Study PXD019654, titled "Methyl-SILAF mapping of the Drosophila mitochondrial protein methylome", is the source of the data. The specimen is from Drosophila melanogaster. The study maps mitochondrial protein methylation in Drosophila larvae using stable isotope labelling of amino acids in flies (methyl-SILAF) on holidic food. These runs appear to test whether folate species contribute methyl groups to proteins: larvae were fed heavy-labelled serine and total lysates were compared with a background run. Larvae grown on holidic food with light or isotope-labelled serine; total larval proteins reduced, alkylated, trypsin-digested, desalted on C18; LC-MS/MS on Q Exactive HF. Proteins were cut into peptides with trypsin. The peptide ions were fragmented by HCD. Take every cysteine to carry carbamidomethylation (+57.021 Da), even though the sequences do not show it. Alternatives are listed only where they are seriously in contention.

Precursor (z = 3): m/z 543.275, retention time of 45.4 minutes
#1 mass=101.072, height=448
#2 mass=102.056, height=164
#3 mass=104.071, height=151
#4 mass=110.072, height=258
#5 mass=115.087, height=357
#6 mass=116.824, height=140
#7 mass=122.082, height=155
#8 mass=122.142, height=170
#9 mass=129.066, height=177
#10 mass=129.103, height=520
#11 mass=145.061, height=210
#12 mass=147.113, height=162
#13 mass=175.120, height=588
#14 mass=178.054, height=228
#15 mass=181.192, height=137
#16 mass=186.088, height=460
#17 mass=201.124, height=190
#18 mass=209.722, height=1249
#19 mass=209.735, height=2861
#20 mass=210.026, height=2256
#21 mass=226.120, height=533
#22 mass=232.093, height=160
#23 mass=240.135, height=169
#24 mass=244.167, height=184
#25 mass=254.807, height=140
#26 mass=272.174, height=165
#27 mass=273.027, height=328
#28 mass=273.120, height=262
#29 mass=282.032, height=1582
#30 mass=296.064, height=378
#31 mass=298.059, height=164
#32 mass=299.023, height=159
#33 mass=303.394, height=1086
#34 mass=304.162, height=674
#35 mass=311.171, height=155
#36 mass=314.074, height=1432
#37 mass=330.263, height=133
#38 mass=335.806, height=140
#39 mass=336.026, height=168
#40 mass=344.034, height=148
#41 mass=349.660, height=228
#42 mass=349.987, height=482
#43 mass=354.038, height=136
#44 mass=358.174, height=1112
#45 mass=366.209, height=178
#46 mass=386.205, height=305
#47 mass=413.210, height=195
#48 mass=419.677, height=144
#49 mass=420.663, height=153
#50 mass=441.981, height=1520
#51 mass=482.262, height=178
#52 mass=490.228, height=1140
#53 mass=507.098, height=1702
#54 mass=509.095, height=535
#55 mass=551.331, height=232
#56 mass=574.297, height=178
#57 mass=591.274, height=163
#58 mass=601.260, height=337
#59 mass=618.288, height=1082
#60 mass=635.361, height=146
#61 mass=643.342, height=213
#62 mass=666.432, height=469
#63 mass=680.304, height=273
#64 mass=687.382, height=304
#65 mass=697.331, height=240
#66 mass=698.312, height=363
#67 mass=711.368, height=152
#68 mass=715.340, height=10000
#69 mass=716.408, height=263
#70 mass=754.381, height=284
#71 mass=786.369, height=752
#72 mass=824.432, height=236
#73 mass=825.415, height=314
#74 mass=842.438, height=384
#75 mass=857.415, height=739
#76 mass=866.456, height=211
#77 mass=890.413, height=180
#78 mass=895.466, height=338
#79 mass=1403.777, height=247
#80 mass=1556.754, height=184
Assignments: 175.120 = y1; 304.162 = y2; 490.228 = y4; 618.288 = y5; 715.340 = y6; 358.174 = y6(2+); 786.369 = y7; 857.415 = y8; 386.205 = b3; 643.342 = b6; 842.438 = b8; 601.260 = y5-NH3; 697.331 = y6-H2O; 698.312 = y6-NH3; 349.660 = y6-NH3(2+); 240.135 = b2-NH3; 482.262 = b4-NH3; 754.381 = b7-NH3; 824.432 = b8-H2O; 825.415 = b8-NH3; 413.210 = b8-NH3(2+); 895.466 = b9-H2O; 101.072 = a1; 145.061 = int(SG); 186.088 = int(GQ); 201.124 = int(LS); 226.120 = int(PQ); 273.120 = int(SGQ); 102.056 = E immonium
Hits:
- QKELSGQAAPQGEER [almost certain, 99%]
PTMs: none
Chemical formula: C66H110N22O26
Matched intensity: 49%
Backbone bonds with an ion: 9 of 14
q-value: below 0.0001
Stretches of unproven order: Q1-E3, L4-G6, G12-E13